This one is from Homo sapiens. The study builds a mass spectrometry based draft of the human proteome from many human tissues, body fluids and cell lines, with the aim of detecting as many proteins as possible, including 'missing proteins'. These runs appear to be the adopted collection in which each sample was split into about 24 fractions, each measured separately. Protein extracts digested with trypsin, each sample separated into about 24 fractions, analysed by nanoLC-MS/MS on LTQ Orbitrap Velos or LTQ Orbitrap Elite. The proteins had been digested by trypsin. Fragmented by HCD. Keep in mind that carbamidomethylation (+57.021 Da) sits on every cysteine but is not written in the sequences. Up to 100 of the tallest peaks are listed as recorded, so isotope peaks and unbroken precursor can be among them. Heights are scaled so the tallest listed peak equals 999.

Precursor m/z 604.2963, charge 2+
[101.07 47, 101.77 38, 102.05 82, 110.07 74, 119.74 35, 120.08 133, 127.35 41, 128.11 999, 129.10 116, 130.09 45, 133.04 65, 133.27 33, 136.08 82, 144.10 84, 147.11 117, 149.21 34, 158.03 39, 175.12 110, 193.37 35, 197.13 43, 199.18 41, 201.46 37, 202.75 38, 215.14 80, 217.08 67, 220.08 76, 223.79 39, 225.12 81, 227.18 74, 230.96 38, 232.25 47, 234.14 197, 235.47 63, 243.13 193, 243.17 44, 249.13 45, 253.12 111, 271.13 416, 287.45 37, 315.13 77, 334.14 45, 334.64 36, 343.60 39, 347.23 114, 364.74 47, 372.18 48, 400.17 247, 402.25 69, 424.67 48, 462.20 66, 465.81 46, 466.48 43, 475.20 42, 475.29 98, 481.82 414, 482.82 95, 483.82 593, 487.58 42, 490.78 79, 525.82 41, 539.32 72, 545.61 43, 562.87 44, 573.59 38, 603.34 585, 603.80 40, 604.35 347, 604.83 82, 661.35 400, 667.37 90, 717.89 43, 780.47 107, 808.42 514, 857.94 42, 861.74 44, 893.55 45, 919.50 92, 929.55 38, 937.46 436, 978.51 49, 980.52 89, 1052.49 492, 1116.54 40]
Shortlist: {"[+42.0106]-LDEFGEQLSK": "99%"}
Modified residues: acetylation on the N-terminus
Chemical formula: C53H82N12O20
Precursor error: +1.0 ppm
Explained peaks: 101.07 -> imm Q; 102.05 -> imm E; 120.08 -> imm F; 128.11 -> a1; 129.10 -> y1-H2O; 130.09 -> y1-NH3; 147.11 -> y1; 234.14 -> y2; 243.13 -> a2; 253.12 -> b2-H2O; 271.13 -> b2; 315.13 -> internal GEQ; 334.14 -> internal EFG; 347.23 -> y3; 372.18 -> a3; 400.17 -> b3; 475.29 -> y4; 661.35 -> y6; 808.42 -> y7; 937.46 -> y8; 1052.49 -> y9